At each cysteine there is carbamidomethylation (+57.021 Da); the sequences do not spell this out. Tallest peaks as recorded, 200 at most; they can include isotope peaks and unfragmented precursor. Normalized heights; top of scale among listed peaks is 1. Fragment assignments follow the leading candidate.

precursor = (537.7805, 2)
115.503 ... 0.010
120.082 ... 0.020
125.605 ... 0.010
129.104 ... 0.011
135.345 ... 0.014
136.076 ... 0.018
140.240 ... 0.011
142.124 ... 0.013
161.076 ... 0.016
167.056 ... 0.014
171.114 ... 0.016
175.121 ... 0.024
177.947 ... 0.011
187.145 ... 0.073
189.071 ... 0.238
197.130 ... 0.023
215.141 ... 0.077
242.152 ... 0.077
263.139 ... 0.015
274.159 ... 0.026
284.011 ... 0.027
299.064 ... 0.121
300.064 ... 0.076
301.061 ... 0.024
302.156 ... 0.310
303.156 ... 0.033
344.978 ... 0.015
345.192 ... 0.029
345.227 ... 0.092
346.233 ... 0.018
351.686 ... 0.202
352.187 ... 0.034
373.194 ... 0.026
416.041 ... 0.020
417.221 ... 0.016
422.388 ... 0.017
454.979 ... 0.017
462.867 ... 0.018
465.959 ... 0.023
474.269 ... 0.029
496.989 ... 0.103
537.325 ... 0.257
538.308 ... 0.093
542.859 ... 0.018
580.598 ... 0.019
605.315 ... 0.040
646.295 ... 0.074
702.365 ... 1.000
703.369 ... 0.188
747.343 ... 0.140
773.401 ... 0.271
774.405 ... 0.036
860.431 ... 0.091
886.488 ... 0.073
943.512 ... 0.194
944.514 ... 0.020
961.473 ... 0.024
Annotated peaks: 175.12: y1 +R, 345.23: y3 +GI, 474.27: y4 +E, 605.32: y5 +M, 702.37: y6 +P, 351.69: y6^2+, 773.40: y7 +A, 886.49: y8 +L, 943.51: y9 +G, 189.07: b2 +MG, 302.16: b3 +L, 373.19: b4 +A, 161.08: a2, 274.16: a3, 171.11: int. GL, 242.15: int. GLA, 303.16: b3 M+1, 346.23: y3 M+1, 352.19: y6^2+ M+1, 703.37: y6 M+1, 774.41: y7 M+1, 944.51: y9 M+1
Suggested sequence: MGLAPMEGIR
Confidence: confident
Mods: none
Formula: C45H79N13O13S2
Precursor mass error: +9.6 ppm
Intensity explained: 66%
Protein match: Agouti-related protein (AGRP, O00253)
Observed mass: 1073.546 Da
Stretches of unproven order: G8-I9

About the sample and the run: Species of origin: Homo sapiens. The spectra were recorded with HCD fragmentation.